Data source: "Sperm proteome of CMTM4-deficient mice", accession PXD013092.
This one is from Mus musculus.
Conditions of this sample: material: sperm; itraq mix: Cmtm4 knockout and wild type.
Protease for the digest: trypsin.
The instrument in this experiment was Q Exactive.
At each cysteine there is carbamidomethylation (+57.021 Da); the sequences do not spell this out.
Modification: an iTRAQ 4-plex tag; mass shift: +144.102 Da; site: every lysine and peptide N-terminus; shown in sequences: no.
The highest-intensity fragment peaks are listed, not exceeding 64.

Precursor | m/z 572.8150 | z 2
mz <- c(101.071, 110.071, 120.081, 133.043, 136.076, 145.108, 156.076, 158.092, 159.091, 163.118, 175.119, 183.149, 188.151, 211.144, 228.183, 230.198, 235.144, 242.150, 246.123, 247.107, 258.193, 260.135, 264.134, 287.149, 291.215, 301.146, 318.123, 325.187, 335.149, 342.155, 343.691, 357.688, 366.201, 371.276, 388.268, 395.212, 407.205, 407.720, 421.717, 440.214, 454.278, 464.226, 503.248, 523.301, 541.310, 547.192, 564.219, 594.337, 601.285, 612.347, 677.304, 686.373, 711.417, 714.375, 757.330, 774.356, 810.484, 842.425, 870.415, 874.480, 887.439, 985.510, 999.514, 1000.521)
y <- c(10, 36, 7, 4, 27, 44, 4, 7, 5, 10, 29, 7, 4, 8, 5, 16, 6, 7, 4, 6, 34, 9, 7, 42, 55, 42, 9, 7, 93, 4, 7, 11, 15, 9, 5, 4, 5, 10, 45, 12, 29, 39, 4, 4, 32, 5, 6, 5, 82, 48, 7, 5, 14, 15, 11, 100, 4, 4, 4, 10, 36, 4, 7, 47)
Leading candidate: LLPLNDCR
Certainty: 99%
Chemical formula: C46[13C]3H85N14[15N]O14S; Theoretical neutral mass: 1143.6192 Da; Matched intensity: 37%; Bonds covered: 6 of 7; Protein: Cofilin-2 (Cfl2, P45591); Residues: 74-81; Taxon: Mus musculus; Observed mass: 1143.615 Da; Order not shown by the fragments: N5-D6
Marked peaks:
| m/z | ion |
|---|---|
| 774.356 | y6 |
| 335.149 | y2 |
| 145.108 | tag ion |
| 887.439 | y7 |
| 258.193 | b1 |
| 175.119 | y1 |
| 230.198 | a1 |
| 440.214 | internal PLND |
| 757.330 | y6-NH3 |
| 371.276 | b2 |
| 318.123 | y2-NH3 |
| 158.092 | y1-NH3 |
| 677.304 | y5 |
| 325.187 | internal PLN |
| 564.219 | y4 |
| 547.192 | y4-NH3 |
| 870.415 | y7-NH3 |
| 810.484 | b6 |
| 133.043 | imm(C(cam)) |